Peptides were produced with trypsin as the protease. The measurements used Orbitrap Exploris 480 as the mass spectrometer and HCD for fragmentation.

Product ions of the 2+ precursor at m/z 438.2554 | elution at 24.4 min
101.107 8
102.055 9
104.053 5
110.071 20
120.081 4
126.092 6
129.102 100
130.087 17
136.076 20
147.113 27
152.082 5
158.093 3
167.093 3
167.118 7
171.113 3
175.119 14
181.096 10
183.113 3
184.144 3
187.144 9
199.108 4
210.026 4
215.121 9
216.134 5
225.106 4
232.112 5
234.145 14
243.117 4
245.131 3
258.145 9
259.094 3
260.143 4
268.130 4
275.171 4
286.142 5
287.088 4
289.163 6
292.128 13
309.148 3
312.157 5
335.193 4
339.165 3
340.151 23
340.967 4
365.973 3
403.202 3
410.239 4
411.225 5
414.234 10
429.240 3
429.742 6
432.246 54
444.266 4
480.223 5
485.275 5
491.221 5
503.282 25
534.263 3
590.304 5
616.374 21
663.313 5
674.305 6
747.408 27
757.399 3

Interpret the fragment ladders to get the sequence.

The 2+ precursor ion, m/z 438.2554, has neutral mass 874.496 Da.

y ions: C-terminus first, starting mass water plus a proton (19.018):
y1 147.113: +128.095 = K
y2 275.171: +128.058 = Q
y4 503.282: +228.111 = maybe D + L/I, or E + V, or M + P; order not shown
y5 616.374: +113.092 = L/I
y6 747.408: +131.034 = M
Gap from the last y ion to MH+: 128.10 = K

Combined: KML<gap 228.111>QK. These steps give only the mass of each gap. Each L may be isoleucine.

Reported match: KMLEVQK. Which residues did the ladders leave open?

- EV: calculated 228.111, observed 228.111
Total: 874.495 Da calculated, 874.496 Da from the precursor.

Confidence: 0.99
Peak identities: y1 147.113, y2 275.171, y4 503.282, y5 616.374, y6 747.408, b2 260.143, y1-H2O 129.102, y1-NH3 130.087, y2-NH3 258.145, y4-H2O 485.275, b2-NH3 243.117, a1 101.107, parent-NH3 2+ 429.742, Imm-E 102.055, Imm-M 104.053